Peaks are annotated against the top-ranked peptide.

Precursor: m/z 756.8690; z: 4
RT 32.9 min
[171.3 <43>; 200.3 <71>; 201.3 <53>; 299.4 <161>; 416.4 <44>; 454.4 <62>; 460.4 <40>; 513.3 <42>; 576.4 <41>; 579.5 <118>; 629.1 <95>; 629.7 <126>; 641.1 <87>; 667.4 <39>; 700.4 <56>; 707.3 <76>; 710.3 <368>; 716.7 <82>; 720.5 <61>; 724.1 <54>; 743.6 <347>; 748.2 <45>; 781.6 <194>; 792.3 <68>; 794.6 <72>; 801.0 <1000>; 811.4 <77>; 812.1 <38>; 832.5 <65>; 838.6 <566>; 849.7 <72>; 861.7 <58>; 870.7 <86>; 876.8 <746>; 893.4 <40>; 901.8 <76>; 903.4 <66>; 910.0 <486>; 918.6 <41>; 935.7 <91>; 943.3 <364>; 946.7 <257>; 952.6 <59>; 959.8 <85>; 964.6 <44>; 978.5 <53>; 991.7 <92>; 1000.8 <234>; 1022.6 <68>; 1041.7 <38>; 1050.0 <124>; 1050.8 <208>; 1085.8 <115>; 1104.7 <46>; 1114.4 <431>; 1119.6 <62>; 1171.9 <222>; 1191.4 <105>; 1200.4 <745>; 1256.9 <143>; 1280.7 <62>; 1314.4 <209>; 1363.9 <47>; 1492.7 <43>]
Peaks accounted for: b2 at 171.3; b3 at 299.4; y4 at 416.4; y8^2 at 454.4; b5 at 513.3; y10^2 at 576.4; y5 at 579.5; y16^3 at 629.1; y11^2 at 641.1; y17^3 at 667.4; y6 at 707.3; y19^3 at 724.1; y21^3 at 781.6; y15^2 at 861.7; b24^3 or y24-H2O^3 at 870.7; y24^3 at 876.8; y16^2 at 943.3; y17-H2O^2 at 991.7; y17^2 at 1000.8; y9 at 1022.6; y18^2 at 1050.0; y19^2 at 1085.8; y20^2 at 1114.4; y21^2 at 1171.9; y22-H2O^2 or y22-NH3^2 at 1191.4; y22^2 at 1200.4; y23^2 at 1256.9; y11 at 1280.7; y24^2 at 1314.4; y25^2 at 1363.9
Top candidate: VAQVDLGDGAVDYRGIDEEDAEKYIGAR
Confidence in the match: 0.99
Modifications: none | Precursor mass error: -0.1 ppm | Explained intensity: 50% | Cleavages seen: 19 of 27 | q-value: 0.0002 | Neutral mass: 3023.447 Da | Stretches of unproven order: V1-A2, R14-D17, A21-E22, I25-R28

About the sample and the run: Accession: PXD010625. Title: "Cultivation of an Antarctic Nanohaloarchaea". Recorded for this sample: run type: fraction series; organism: Candidatus Nanohaloarchaeum antarcticus with Halorubrum lacusprofundi (enrichment co-culture); material: cells (whole cell protein extract); extract: SDS-PAGE gel slice, in-gel trypsin digest; fraction: gel slice 52-95 kDa. The digestion used trypsin. Instrument for these spectra: Orbitrap Fusion Lumos. Fragment masses are of low resolution, good to about 0.5 m/z.